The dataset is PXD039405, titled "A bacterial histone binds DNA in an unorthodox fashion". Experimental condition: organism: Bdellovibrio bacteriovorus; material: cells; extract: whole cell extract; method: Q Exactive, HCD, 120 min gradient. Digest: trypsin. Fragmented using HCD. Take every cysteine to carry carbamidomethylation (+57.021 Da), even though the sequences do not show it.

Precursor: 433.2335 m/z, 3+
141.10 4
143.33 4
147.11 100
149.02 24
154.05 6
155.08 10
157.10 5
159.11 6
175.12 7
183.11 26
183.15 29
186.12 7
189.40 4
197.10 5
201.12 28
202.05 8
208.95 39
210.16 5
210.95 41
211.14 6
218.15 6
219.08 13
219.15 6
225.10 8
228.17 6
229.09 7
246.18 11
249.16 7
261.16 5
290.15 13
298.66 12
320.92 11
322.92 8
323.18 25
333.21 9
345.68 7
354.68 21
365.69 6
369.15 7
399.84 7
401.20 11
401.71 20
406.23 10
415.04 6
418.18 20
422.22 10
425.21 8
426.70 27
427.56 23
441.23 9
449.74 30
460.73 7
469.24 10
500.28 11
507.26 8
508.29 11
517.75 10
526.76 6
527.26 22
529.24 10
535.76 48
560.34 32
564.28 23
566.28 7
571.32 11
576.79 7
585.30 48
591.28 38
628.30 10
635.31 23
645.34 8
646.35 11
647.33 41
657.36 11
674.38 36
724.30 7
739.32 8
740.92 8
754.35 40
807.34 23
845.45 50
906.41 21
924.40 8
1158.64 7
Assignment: KVGDSHNGGISVK [0.99]
Precursor error: +0.0 ppm; Share of listed intensity explained: 37%; Backbone bonds with an ion: 11 of 12; Protein: YCE I like family protein (Bd2001, Q6MLK7); Organism: Bdellovibrio bacteriovorus; Observed mass: 1296.679 Da; Order not fixed by the main ion series: none
Peak labels: [(147.11, "y1"), (246.18, "y2"), (333.21, "y3"), (560.34, "y6"), (674.38, "y7"), (406.23, "y8 2+"), (449.74, "y9 2+"), (507.26, "y10 2+"), (535.76, "y11 2+"), (585.30, "y12 2+"), (228.17, "b2"), (426.70, "b9 2+"), (526.76, "b11 2+"), (657.36, "y7-NH3"), (441.23, "y9-NH3 2+"), (527.26, "y11-NH3 2+"), (576.79, "y12-NH3 2+"), (210.16, "b2-H2O"), (211.14, "b2-NH3"), (469.24, "b5-H2O"), (418.18, "b9-NH3 2+"), (517.75, "b11-H2O 2+"), (427.56, "precursor-NH3 3+"), (229.09, "NGG internal")]